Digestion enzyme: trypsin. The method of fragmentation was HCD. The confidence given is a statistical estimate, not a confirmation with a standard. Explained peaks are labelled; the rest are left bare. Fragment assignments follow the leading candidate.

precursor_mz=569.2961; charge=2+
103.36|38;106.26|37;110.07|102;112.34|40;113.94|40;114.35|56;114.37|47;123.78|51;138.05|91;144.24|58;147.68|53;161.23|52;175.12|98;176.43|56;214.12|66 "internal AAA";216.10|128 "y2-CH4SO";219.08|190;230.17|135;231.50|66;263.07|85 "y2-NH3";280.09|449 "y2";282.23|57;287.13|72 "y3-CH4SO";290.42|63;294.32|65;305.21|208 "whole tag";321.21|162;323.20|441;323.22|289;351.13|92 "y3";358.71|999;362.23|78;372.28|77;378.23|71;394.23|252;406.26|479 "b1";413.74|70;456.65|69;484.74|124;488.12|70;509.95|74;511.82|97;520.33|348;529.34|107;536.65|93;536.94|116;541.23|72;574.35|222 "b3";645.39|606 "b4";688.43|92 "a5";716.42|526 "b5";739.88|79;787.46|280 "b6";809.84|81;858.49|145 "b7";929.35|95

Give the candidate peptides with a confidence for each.
  (tmtpro)-TPAAAAAM(ox)N: confident

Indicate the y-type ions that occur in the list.
y2 and y3.

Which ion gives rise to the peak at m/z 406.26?
m/z 406.26 is assigned as b1, that is, the first residue (T), charge 1+.

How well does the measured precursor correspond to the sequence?
The deviation from the calculated m/z of 569.2983 is -3.9 ppm.

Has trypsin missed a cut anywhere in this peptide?
There are none.